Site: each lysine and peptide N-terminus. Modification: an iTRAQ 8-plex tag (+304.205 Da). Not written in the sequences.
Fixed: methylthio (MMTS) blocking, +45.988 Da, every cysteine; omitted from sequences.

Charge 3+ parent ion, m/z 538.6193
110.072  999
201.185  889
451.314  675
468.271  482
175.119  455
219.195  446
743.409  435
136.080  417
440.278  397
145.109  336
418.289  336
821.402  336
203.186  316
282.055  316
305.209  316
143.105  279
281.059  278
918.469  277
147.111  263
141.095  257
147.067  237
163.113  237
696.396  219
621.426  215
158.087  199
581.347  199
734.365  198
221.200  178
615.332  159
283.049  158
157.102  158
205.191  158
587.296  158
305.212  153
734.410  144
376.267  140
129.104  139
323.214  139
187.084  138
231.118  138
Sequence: YLDPSFFQHR
Match confidence: confident, 99%
PTMs: only the fixed ones
Formula: C69[13C]7H108N19[15N]O19
Backbone bonds with an ion: 6 of 9
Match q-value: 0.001
Annotated peaks:
| m/z | ion |
|---|---|
| 110.072 | imm(H) |
| 468.271 | b1 |
| 175.119 | y1 |
| 440.278 | a1 |
| 821.402 | y6 |
| 918.469 | y7 |
| 696.396 | b3 |
| 734.365 | y5 |
| 587.296 | y4 |
| 305.212 | whole tag |

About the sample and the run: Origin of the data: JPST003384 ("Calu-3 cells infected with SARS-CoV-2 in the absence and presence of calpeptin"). The biological source of the sample is Homo sapiens. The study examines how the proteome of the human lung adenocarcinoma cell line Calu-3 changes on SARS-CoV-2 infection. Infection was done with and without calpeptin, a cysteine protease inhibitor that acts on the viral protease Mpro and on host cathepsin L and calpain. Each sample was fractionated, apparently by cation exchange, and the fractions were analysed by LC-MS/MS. Sample conditions: strain: Calu-3; material: cells. enzyme=trypsin. Instrument | TripleTOF 5600.